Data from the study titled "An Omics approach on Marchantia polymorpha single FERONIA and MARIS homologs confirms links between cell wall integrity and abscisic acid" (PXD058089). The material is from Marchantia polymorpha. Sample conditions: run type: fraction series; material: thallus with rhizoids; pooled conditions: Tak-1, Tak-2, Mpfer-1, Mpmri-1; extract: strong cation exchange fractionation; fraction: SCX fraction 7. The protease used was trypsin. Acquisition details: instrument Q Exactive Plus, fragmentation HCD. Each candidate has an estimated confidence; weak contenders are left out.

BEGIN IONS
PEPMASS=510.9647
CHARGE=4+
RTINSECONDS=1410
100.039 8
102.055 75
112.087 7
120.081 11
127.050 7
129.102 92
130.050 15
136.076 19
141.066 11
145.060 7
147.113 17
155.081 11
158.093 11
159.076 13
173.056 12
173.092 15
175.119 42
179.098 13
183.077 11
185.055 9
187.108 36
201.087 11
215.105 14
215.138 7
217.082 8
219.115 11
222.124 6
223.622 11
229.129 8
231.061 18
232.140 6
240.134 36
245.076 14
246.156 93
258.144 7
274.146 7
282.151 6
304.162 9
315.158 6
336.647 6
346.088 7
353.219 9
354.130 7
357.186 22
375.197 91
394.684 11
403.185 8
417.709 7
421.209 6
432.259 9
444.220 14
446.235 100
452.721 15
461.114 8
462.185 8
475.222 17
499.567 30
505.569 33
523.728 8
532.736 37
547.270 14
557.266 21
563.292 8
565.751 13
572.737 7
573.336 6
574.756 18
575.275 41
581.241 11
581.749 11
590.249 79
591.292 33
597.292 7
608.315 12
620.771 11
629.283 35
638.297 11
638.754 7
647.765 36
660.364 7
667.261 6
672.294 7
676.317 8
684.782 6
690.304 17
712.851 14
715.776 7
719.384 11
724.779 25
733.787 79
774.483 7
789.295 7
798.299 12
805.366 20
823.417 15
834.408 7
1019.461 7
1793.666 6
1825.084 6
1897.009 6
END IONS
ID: GRETFKDDDDDGDEAEAR
Conf.: confident
Elemental formula: C80H121N25O38
Calculated mass: 2039.8304 Da
Mass error: -0.4 ppm
Explained intensity: 59%
Bonds covered: 14 of 17
Observed mass: 2039.830 Da
Fragment ions: 175.119 = y1 | 246.156 = y2 | 375.197 = y3 | 446.235 = y4 | 223.622 = y4++ | 575.275 = y5 | 690.304 = y6 | 444.220 = b4 | 591.292 = b5 | 719.384 = b6 | 834.408 = b7 | 417.709 = b7++ | 475.222 = b8++ | 532.736 = b9++ | 590.249 = b10++ | 647.765 = b11++ | 733.787 = b13++ | 158.093 = y1-NH3 | 229.129 = y2-NH3 | 357.186 = y3-H2O | 179.098 = y3-H2O++ | 557.266 = y5-H2O | 672.294 = y6-H2O | 336.647 = y6-H2O++ | 523.728 = b9-H2O++ | 581.241 = b10-H2O++ | 638.754 = b11-H2O++ | 667.261 = b12-H2O++ | 724.779 = b13-H2O++ | 789.295 = b14-H2O++ | 563.292 = a5 | 145.060 = internal DG-CO | 173.056 = internal DG | 173.092 = internal EA-CO | 183.077 = internal EA-H2O | 201.087 = internal EA | 217.082 = internal DE-CO | 231.061 = internal DD | 245.076 = internal DE | 346.088 = internal DDD | 461.114 = internal DDDD | 102.055 = immonium E | 112.087 = immonium R-NH3 | 120.081 = immonium F